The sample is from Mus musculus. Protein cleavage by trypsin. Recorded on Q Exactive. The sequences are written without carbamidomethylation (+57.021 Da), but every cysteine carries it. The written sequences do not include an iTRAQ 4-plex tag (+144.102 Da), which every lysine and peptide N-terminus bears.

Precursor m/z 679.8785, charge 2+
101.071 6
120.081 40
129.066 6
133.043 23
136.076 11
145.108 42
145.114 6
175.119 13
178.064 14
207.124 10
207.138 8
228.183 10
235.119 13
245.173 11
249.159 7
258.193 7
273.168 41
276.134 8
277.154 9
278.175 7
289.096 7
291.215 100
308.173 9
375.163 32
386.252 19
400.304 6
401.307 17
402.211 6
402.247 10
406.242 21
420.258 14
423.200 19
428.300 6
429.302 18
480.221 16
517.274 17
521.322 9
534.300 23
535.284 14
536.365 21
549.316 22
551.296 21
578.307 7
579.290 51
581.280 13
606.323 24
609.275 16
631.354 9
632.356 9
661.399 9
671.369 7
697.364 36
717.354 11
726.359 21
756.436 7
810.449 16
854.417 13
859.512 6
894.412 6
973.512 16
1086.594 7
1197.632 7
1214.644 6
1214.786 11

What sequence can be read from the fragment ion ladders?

In neutral form, the 2+ precursor at m/z 679.8785 has a mass of 1357.742 Da.

Start at 19.018 (water plus a proton) and follow the y series from the C-terminus:
y1 291.215: +272.197 = K(+144.10)
y2 420.258: +129.043 = E
y3 534.300: +114.042 = N
y4 697.364: +163.064 = Y
y5 810.449: +113.085 = L/I
y6 973.512: +163.063 = Y
y7 1086.594: +113.082 = L/I
Last y ion to whole peptide (MH+): 272.16 = Q with the terminal +144.10

b ladder (N-terminus first), start = proton (1.007):
b1 273.168: +272.161 = Q with the terminal +144.10
b2 386.252: +113.084 = L/I
b3 549.316: +163.064 = Y

The sequence assigned to this spectrum is QIYIYNEK, and its computed mass is 1357.749 Da. Telling L from I takes more than these masses.

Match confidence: 99%
Explained peaks: 291.215 (y1), 145.108 (tag ion), 273.168 (b1), 697.364 (y4), 534.300 (y3), 549.316 (b3), 386.252 (b2), 517.274 (y3-NH3), 973.512 (y6), 810.449 (y5), 535.284 (y7-NH3++), 420.258 (y2), 136.076 (imm. Y), 245.173 (a1), 402.247 (y2-H2O), 521.322 (a3), 671.369 (parent-NH3++), 1086.594 (y7), 101.071 (imm. Q)